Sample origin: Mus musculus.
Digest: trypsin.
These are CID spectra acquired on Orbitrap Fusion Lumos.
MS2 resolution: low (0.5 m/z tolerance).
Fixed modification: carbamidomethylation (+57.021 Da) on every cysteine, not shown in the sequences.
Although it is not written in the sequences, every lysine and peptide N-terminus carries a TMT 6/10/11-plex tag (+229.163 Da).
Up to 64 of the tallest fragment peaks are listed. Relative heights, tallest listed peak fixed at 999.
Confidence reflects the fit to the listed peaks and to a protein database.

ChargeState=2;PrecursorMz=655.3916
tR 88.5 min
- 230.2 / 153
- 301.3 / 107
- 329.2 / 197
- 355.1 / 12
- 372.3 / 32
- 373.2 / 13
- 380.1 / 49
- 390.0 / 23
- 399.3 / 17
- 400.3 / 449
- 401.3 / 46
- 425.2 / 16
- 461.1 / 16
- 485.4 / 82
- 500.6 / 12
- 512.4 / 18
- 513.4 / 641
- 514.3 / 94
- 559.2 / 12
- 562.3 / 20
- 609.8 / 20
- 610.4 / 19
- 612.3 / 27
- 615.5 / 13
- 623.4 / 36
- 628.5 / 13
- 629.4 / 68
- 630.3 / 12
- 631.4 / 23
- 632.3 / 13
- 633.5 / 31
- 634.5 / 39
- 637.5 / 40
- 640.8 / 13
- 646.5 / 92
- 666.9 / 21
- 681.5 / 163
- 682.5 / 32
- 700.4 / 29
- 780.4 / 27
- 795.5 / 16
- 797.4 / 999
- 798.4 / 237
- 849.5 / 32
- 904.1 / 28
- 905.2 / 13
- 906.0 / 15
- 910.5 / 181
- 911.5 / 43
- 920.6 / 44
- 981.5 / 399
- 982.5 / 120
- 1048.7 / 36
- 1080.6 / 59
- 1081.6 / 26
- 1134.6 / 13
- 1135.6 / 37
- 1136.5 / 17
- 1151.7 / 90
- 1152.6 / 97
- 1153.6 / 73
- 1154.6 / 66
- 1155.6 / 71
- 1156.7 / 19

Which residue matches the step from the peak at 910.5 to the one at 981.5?
The separation is 71.0, consistent with alanine (A) at residue mass 71.0.

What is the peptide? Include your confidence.
VALPAPAAQSR
Confidence in the match: 99%

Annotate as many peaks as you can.
629.4 [y6] | 700.4 [y7] | 797.4 [y8] | 910.5 [y9] | 981.5 [y10] | 329.2 [b1] | 400.3 [b2] | 513.4 [b3] | 681.5 [b5] | 849.5 [b7] | 920.6 [b8] | 1048.7 [b9] | 1135.6 [b10] | 612.3 [y6-NH3] | 780.4 [y8-NH3] | 301.3 [a1] | 372.3 [a2] | 485.4 [a3] | 646.5 [p-H2O(2+)] | 401.3 [b2 13C] | 514.3 [b3 13C] | 630.3 [y6 13C] | 798.4 [y8 13C] | 911.5 [y9 13C] | 982.5 [y10 13C] | 1136.5 [b10 13C]

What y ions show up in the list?
y6, y7, y8, y9 and y10.

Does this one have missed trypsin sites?
None.

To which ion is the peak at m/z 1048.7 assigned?
The annotation at m/z 1048.7 is b9, which stands for the first 9 residues (VALPAPAAQ), charge 1+.

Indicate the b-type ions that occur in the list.
b1, b2, b3, b5, b7, b8, b9 and b10.